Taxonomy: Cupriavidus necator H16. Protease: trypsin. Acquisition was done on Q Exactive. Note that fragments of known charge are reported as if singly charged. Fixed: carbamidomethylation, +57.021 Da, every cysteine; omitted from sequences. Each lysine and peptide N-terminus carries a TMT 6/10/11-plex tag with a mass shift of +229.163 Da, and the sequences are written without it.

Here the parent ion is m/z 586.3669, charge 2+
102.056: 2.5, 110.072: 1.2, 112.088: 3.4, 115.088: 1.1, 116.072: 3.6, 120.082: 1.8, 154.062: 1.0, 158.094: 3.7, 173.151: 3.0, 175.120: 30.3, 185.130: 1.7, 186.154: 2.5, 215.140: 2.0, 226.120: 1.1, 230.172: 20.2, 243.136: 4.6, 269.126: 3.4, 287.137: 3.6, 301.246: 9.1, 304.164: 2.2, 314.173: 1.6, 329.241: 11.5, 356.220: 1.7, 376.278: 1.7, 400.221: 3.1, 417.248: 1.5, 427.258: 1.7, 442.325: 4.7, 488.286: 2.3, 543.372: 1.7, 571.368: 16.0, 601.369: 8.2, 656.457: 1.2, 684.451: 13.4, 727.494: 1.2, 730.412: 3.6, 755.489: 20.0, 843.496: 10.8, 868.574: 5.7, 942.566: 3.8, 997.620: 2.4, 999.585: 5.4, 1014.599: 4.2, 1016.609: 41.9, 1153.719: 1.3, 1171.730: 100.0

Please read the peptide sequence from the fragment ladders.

The precursor ion at m/z 586.3669 carries charge 2+, so its neutral mass is 1170.719 Da.

y series, read from the C-terminus, starting from water plus a proton (19.018):
y1 175.120: +156.102 = R
y2 304.164: +129.044 = E
y3 417.248: +113.084 = L/I
y4 488.286: +71.038 = A
y5 601.369: +113.083 = L/I
y6 730.412: +129.043 = E
y7 843.496: +113.084 = L/I
Whole peptide (MH+) minus the last y ion: 328.23 = V with the terminal +229.16

The b ladder begins at 1.007 (a proton) and is read from the N-terminus:
b1 329.241: +328.234 = V with the terminal +229.16
b2 442.325: +113.084 = L/I
b3 571.368: +129.043 = E
b4 684.451: +113.083 = L/I
b5 755.489: +71.038 = A
b6 868.574: +113.085 = L/I
b7 997.620: +129.046 = E
MH+ - H2O - last b ion: 156.10 = R

It matches VLELALER, which is 1170.718 Da by calculation. Caveat: nothing in these steps tells L from I.

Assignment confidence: 99%
Peak annotations:
* 102.056 = E immonium
* 112.088 = R-NH3 immonium
* 158.094 = y1-NH3
* 175.120 = y1
* 185.130 = internal LA
* 215.140 = internal LE-CO
* 230.172 = cleaved tag
* 243.136 = internal LE
* 287.137 = y2-NH3
* 301.246 = a1
* 304.164 = y2
* 314.173 = internal ELA
* 329.241 = b1
* 356.220 = internal LEL
* 400.221 = y3-NH3
* 417.248 = y3
* 427.258 = internal LELA
* 442.325 = b2
* 488.286 = y4
* 543.372 = a3
* 571.368 = b3
* 601.369 = y5
* 656.457 = a4
* 684.451 = b4
* 727.494 = a5
* 730.412 = y6
* 755.489 = b5
* 843.496 = y7
* 868.574 = b6
* 997.620 = b7
* 1171.730 = p